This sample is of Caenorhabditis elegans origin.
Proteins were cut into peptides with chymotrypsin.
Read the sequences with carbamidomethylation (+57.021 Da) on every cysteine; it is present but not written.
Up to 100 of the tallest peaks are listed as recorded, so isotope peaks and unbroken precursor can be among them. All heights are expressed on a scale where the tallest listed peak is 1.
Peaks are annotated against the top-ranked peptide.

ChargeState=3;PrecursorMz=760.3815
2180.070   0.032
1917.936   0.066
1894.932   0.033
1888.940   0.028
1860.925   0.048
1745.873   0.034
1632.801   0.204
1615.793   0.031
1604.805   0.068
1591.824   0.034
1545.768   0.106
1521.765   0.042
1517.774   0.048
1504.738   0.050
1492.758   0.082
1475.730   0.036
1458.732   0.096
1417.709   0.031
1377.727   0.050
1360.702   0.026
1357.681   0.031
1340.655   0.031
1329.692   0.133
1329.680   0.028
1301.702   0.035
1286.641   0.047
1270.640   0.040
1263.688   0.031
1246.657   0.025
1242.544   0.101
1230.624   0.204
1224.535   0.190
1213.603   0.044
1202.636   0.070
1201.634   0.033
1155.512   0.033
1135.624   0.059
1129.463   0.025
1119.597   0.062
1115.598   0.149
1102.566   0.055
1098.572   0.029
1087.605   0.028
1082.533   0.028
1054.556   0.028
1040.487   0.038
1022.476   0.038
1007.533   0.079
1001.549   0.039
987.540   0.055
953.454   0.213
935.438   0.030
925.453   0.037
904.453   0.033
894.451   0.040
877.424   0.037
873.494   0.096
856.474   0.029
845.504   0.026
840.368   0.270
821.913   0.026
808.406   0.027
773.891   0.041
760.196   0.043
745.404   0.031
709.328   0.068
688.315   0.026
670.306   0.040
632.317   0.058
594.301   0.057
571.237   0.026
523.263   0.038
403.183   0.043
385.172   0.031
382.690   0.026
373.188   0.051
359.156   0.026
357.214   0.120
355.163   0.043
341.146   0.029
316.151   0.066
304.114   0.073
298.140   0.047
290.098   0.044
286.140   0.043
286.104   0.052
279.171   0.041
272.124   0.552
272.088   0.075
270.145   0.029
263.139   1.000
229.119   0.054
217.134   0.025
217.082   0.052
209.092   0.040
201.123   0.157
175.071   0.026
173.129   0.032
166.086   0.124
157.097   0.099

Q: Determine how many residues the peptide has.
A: The peptide is 20 residues long.

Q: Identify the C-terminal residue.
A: The residue is phenylalanine (F).

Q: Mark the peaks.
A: y1 (166.086), y2 (263.139), y7 (894.451), y8 (1007.533), y9 (1135.624), y10 (1263.688), y11 (1377.727), y12 (1492.758), y13 (1591.824), y15^2+ (904.453), y16 (1894.932), y19 (2180.070), b2 (157.097), b3 (272.124), b7 (688.315), b17 (1888.940), y3-H2O (373.188), y7-NH3 (877.424), y10-NH3 (1246.657), y11-NH3 (1360.702), y12-NH3 (1475.730), b7-H2O (670.306), internal SSE-H2O (286.104), internal GDL (286.140), internal DLS-H2O (298.140), internal SSE (304.114), internal DLS (316.151), internal DLSS (403.183)

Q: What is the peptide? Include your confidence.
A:
  VGDLSSEVDNQKLREAFQPF [secure, 99%]

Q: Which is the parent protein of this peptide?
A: Cytotoxic granule-associated RNA binding protein tiar-1 (tiar-1, Q95QV8), residues 139 to 158.

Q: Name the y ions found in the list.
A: y1, y2, y7, y8, y9, y10, y11, y12, y13, y15, y16 and y19.

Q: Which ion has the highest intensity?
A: You are looking at y2 at m/z 263.139, which corresponds to the last 2 residues (PF), charge 1+.

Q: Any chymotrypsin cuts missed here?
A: Yes, 3: after L4, L13 and F17.